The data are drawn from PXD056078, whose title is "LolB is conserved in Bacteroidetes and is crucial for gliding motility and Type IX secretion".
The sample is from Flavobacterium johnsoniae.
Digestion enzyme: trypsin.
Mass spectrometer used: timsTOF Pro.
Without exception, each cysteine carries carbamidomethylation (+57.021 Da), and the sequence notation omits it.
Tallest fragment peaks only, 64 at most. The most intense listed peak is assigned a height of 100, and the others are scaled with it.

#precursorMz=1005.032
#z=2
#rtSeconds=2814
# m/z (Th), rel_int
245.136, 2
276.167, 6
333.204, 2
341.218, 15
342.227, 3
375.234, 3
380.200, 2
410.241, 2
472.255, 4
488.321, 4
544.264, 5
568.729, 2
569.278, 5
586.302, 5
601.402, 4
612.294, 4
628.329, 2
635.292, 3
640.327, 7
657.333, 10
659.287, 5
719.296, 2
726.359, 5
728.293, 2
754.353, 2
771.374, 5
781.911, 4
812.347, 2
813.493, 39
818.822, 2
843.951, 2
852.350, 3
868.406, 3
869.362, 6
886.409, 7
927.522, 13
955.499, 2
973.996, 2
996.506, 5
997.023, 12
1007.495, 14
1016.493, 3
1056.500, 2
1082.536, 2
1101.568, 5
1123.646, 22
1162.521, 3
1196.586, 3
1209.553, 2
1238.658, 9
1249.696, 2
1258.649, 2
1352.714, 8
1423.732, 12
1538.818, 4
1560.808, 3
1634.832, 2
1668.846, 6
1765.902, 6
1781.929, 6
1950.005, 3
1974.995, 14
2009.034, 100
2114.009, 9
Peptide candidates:
* NILMNANDPVNPDLLVTR (very high, 99%)
Modified residues: none; Chemical formula: C86H145N25O28S; Share of listed intensity explained: 66%; Backbone bonds with an ion: 13 of 17; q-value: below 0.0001; Protein: TonB-dependent siderophore receptor (Fjoh_3331, A5FEM7); Location: 597-614; Organism: Flavobacterium johnsoniae; Residues the ladder does not order: N1-I2, P9-V10, P12-D13, T17-R18
Marked peaks:
- y2, 276.17
- b3, 341.22
- y3, 375.23
- b4, 472.26
- y4, 488.32
- b5-NH3, 569.28
- b5, 586.30
- y5, 601.40
- b6, 657.33
- b7-NH3, 754.35
- b7, 771.37
- y7, 813.49
- b8-H2O, 868.41
- b8, 886.41
- y8, 927.52
- prec-NH3 2+, 996.51
- b10, 1082.54
- y10, 1123.65
- b11, 1196.59
- y11, 1238.66
- y12, 1352.71
- y13, 1423.73
- b15, 1634.83
- y15, 1668.85
- y16, 1781.93
- prec, 2009.03